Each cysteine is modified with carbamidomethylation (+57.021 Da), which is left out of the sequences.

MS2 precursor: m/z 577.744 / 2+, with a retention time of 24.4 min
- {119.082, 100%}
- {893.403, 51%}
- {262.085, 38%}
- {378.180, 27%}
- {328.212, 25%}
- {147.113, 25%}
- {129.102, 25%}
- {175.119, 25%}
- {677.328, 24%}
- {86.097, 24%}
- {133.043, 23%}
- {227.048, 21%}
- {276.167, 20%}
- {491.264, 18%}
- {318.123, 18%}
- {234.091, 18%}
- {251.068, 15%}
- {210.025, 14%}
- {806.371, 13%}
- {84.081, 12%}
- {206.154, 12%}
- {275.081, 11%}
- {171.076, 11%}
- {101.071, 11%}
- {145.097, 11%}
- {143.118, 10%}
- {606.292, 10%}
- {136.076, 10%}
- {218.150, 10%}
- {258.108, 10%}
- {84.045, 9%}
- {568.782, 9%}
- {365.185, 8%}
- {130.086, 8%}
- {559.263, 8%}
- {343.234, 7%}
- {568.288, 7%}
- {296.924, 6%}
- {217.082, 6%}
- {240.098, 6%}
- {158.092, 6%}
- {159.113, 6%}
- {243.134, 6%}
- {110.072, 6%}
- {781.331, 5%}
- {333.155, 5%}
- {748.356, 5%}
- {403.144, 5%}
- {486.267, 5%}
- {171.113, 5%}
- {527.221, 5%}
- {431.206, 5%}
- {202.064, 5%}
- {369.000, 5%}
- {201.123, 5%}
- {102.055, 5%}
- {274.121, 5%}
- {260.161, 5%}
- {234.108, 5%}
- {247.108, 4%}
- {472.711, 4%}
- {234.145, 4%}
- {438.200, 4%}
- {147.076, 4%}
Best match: TCSEADICAK
ID confidence: 99%
Also possible: n/a
Chemical formula: C44H75N13O19S2; Bonds covered: 9 of 9; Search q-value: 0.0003; Observed mass: 1153.473 Da
Interpreted peaks: 84.045 imm(E-H2O), 84.081 imm(K-NH3), 86.097 imm(L/I), 102.055 imm(E), 129.102 y1-H2O, 130.086 y1-NH3, 133.043 imm(C(cam)), 147.113 y1, 201.123 y2-NH3, 218.150 y2, 234.091 a2, 262.085 b2, 378.180 y3, 403.144 internal SEAD, 438.200 y8-H2O++, 491.264 y4, 527.221 y9++, 606.292 y5, 677.328 y6, 806.371 y7, 893.403 y8

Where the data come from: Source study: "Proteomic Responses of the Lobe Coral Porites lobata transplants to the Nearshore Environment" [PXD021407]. The sample was taken from Porites lobata. Recorded for this sample: material: coral fragment; extract: host S9 post-mitochondrial protein fraction, tryptic digest. The sample was digested using trypsin. Spectra were acquired by HCD fragmentation; the instrument was Q Exactive.